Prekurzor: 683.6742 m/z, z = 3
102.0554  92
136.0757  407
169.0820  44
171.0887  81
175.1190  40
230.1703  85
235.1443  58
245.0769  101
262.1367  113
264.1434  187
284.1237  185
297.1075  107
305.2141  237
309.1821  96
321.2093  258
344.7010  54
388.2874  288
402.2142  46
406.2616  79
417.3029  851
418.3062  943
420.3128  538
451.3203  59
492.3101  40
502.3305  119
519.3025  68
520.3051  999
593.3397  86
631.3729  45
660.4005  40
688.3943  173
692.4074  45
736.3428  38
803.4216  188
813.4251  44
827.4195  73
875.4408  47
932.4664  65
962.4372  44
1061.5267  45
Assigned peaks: 297.1075 y2; 406.2616 b1; 520.3051 b2; 688.3943 b4; 803.4216 b5; 932.4664 b6; 827.4195 b9++; 492.3101 a2; 660.4005 a4; 284.1237 int PAD; 692.4074 int C[Carbamidomethyl]K[TMTpro]V; 102.0554 Imm-E; 136.0757 Imm-Y; 305.2141 intact tag
Likeliest peptide: [TMTpro]-TNPADEEC[Carbamidomethyl]K[TMTpro]VYD
Est. probability: 99%
Also possible: none
Elemental formula: C75[13C]14H139N17[15N]4O31S
Calculated mass: 2048.0018 Da
Matched intensity: 38%
Bond coverage: 7 of 11
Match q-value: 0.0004
Neutral mass: 2048.001 Da
Residues the ladder does not order: P3-A4, E7-K9, Y11-D12

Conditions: The sample was taken from Arabidopsis thaliana. Experimental condition: material: seedlings; medium: MS solid medium. Protease used: trypsin. These are HCD spectra acquired on Q Exactive HF.